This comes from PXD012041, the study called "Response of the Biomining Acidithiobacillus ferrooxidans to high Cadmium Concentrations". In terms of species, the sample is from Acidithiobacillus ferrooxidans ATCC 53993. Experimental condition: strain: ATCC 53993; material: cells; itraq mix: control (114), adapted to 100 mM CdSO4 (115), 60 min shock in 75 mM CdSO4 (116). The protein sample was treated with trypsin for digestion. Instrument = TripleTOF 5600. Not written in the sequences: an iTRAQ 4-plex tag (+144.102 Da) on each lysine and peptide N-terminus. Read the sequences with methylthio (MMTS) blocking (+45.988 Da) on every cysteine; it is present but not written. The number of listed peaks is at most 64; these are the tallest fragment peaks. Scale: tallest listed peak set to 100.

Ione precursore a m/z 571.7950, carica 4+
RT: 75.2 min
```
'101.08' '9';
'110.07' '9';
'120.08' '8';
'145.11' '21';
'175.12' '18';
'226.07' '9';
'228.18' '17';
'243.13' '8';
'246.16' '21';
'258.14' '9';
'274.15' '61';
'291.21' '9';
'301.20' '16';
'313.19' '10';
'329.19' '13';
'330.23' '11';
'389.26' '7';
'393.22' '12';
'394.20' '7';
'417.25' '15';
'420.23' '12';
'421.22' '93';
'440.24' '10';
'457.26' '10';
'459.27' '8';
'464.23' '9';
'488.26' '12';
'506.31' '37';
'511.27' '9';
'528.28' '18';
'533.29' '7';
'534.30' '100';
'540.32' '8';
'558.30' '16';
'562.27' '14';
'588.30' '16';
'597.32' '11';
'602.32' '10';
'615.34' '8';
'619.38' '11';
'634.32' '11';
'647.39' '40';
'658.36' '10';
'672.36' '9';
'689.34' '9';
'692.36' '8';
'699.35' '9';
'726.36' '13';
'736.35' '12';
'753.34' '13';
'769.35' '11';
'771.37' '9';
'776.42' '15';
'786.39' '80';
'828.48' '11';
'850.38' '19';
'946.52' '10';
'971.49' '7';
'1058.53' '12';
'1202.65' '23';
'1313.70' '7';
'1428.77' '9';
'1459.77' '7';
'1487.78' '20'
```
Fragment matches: 120.08 [imm. F] | 145.11 [whole tag] | 175.12 [y1] | 246.16 [a1] | 274.15 [b1] | 330.23 [int(GK)] | 393.22 [a2] | 421.22 [b2] | 506.31 [a3] | 534.30 [b3] | 647.39 [b4] | 689.34 [y11-NH3++] | 753.34 [y6] | 776.42 [b5] | 786.39 [y7-CH4SO] | 850.38 [y7]
Best hit: EFILENQSGKPTMQAM[Oxidation]R
Confidence: 70%
Not ruled out: EFILENQSGKPTM[Oxidation]QAMR [30%]
From protein: Ketol-acid reductoisomerase (NADP(+)) (ilvC, B5EP52)
Residues: 289-305
Protein's organism: Acidithiobacillus ferrooxidans
Observed mass: 2283.151 Da